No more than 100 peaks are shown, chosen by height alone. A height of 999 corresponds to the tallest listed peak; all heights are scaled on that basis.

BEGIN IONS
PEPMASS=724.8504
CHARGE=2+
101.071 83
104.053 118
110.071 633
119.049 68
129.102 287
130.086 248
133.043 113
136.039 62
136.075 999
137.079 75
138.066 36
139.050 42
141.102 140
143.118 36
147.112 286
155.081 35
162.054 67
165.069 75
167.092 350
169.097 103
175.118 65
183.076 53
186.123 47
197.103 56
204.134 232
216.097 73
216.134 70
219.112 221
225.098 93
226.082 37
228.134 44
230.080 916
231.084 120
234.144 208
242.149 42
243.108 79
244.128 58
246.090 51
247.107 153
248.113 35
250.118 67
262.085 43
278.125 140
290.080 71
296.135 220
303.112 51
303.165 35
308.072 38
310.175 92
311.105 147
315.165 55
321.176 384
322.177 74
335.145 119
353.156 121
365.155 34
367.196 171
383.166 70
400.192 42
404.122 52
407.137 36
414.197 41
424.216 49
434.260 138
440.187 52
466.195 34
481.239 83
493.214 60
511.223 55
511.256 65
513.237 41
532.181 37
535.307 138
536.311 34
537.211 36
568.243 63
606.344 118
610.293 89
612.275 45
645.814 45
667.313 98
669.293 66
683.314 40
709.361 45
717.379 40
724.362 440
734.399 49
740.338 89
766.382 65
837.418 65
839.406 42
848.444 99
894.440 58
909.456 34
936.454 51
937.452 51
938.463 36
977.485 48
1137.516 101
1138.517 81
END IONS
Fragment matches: 147.112 (y1) | 310.175 (y2) | 424.216 (y3) | 612.275 (y4) | 740.338 (y6) | 839.406 (y7) | 645.814 (y11^2+) | 296.135 (b3) | 383.166 (b4) | 511.223 (b5) | 610.293 (b6) | 709.361 (b7) | 837.418 (b9) | 129.102 (y1-H2O) | 130.086 (y1-NH3) | 278.125 (b3-H2O) | 365.155 (b4-H2O) | 493.214 (b5-H2O) | 228.134 (internal VAG) | 315.165 (internal SQV) | 335.145 (internal HSQ-H2O) | 353.156 (internal HSQ) | 101.071 (immonium Q) | 104.053 (immonium M) | 110.071 (immonium H) | 136.075 (immonium Y) | 137.079 (immonium Y isotope)
Candidate sequences:
1. SAHSQVVAGM(cam)NYK [0.30]
Observed mass: 1447.686 Da

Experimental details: Species: Rattus norvegicus. Sample details: method: nanoLC-MS/MS, data-dependent acquisition, label-free. Proteins were digested with trypsin.